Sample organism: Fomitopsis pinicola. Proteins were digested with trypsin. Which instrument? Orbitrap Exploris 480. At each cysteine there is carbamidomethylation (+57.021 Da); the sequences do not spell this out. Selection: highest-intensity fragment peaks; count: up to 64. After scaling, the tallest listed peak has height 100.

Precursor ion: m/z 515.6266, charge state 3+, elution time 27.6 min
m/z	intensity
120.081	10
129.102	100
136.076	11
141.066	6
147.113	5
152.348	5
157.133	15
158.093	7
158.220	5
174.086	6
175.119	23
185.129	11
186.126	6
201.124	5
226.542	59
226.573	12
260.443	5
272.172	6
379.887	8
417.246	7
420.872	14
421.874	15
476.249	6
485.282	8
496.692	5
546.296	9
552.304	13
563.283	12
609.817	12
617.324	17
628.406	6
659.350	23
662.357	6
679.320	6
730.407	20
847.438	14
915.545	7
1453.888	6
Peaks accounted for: [(158.093, "y1-17"), (175.119, "y1"), (417.246, "y3"), (546.296, "y4"), (552.304, "y10^2"), (609.817, "y11^2"), (617.324, "y5"), (659.350, "y12^2"), (730.407, "y6")]
Ranked matches:
1. VKVDSTGKLAELER | 98%
Molecular formula: C66H117N19O23 | Theoretical neutral mass: 1543.8570 Da | Precursor error: +0.6 ppm | Intensity explained: 26% | Cleavages seen: 8 of 13 | Measured neutral mass: 1543.858 Da